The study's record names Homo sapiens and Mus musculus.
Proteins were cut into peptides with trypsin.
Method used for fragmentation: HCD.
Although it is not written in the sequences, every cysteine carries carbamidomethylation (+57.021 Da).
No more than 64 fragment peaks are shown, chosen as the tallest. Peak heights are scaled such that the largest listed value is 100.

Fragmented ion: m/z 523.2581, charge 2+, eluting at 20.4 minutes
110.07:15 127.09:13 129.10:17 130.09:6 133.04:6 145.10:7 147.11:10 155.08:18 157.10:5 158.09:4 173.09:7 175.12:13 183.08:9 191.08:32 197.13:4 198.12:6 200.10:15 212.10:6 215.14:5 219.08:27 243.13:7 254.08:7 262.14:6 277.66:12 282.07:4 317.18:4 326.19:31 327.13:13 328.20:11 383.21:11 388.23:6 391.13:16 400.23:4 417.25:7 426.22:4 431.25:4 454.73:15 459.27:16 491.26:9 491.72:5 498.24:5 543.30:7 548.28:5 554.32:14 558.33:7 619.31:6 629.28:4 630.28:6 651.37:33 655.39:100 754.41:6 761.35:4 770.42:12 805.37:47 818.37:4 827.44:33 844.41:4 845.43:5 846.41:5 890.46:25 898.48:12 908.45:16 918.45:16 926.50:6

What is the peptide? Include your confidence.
{"M[Oxidation]AGDPVANVR": 0.99}

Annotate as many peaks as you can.
155.08 is b2-CH4SO | 158.09 is y1-NH3 | 175.12 is y1 | 191.08 is a2 | 212.10 is b3-CH4SO | 219.08 is b2 | 327.13 is b4-CH4SO | 328.20 is y6²⁺ | 388.23 is y3 | 391.13 is b4 | 459.27 is y4 | 491.26 is prec-CH4SO²⁺ | 558.33 is y5 | 655.39 is y6 | 770.42 is y7 | 827.44 is y8 | 898.48 is y9

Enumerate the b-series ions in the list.
b2 and b4.

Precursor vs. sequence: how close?
The expected m/z is 523.2584, making the error -0.6 ppm.

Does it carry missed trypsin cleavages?
Missed cleavages: none.